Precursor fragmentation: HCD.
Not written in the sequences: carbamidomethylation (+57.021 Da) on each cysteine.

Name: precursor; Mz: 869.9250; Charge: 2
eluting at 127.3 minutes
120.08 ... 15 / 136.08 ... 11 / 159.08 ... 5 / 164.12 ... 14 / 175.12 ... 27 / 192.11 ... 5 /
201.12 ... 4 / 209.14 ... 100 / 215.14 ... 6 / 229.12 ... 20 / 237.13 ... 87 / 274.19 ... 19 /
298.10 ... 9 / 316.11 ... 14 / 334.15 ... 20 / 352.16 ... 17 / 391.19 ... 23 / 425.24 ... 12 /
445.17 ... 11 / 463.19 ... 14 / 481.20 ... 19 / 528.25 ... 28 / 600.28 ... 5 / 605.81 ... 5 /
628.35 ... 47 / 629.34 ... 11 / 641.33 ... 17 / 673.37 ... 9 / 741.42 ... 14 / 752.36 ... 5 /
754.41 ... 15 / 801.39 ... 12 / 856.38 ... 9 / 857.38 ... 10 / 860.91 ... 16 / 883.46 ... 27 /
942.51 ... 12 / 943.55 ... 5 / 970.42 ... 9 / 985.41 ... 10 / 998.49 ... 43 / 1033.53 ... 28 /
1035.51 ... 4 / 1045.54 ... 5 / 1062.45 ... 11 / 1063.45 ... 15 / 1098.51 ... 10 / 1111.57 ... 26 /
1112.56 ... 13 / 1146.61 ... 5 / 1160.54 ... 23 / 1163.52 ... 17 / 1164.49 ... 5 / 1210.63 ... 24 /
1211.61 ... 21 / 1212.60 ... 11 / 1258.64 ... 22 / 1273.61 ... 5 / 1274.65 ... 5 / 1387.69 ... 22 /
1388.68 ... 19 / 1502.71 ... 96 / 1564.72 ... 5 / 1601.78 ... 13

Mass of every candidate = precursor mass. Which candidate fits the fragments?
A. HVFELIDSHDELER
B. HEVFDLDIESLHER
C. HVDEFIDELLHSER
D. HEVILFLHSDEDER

C, namely HVDEFIDELLHSER. Matched b and y ions by option: 6 for A, 10 for B, 20 for C and 4 for D.

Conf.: firm
Identified fragments:
209.14 a2
1502.71 y12
237.13 b2
998.49 y8
528.25 y4
175.12 y1
883.46 y7
1111.57 y9
391.19 y3
1258.64 y10
1387.69 y11
1211.61 b10
334.15 b3-H2O
229.12 ID internal
481.20 b4
641.33 y5
352.16 b3
860.91 precursor-H2O²⁺
754.41 y6
120.08 immonium F
463.19 b4-H2O
1601.78 y13
801.39 y13²⁺
857.38 b7 isotope
1098.51 b9
856.38 b7
1564.72 b13
201.12 ID-CO internal